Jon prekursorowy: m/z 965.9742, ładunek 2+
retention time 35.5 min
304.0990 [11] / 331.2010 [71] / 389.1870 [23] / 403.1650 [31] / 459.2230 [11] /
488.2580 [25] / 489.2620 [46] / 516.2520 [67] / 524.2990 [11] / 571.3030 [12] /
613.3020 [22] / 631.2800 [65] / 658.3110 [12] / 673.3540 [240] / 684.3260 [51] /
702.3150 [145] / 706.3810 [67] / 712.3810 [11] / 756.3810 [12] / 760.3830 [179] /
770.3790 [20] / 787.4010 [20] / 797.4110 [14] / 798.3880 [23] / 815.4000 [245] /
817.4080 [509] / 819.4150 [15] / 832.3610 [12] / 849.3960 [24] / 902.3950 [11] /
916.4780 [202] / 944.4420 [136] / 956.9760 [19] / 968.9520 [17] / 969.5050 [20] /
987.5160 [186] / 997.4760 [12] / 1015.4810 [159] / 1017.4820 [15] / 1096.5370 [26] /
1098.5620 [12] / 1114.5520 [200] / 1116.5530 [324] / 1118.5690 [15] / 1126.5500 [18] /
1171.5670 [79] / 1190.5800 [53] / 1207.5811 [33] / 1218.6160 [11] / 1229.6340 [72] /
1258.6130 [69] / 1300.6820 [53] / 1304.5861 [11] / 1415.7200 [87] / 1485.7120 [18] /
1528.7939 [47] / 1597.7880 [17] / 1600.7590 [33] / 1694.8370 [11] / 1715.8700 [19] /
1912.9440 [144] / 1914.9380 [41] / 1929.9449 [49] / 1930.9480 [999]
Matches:
1. GMDVLDAIEAVGSPSGTPSK (99%)
Error: -0.8 ppm | Explained intensity: 84% | Bonds covered: 13 of 19 | Taxon: Phytophthora nicotianae | Order taken from the database: G1-D3, P14-S15, G16-T17, P18-K20
Peak labels: 304.0990 -> b3, 331.2010 -> y3, 403.1650 -> b4, 488.2580 -> a5, 489.2620 -> y5, 516.2520 -> b5, 631.2800 -> b6, 673.3540 -> y7, 702.3150 -> b7, 756.3810 -> y16-NH3++, 760.3830 -> y8, 787.4010 -> a8, 815.4000 -> b8, 817.4080 -> y9, 916.4780 -> y10, 944.4420 -> b9, 956.9760 -> precursor-H2O++, 969.5050 -> y11-H2O, 987.5160 -> y11, 997.4760 -> b10-H2O, 1015.4810 -> b10, 1096.5370 -> b11-H2O, 1098.5620 -> y12-H2O, 1114.5520 -> b11, 1116.5530 -> y12, 1171.5670 -> b12, 1229.6340 -> y13, 1258.6130 -> b13, 1300.6820 -> y14, 1415.7200 -> y15, 1528.7939 -> y16, 1600.7590 -> b17, 1930.9480 -> precursor

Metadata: The sample was prepared from Phytophthora nicotianae. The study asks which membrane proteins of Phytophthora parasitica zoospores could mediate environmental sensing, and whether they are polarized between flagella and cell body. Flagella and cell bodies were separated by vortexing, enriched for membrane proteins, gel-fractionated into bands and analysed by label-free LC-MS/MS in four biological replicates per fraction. Experimental condition: material: zoospore flagella membrane fraction; time: zoospore stage; medium: V8 liquid medium, then 2% water agar for 7 days, zoospores released in water; extract: membrane-enriched (Mem-PER), SDS-PAGE gel band in-gel tryptic digest. Enzyme: trypsin. Which instrument? timsTOF Pro.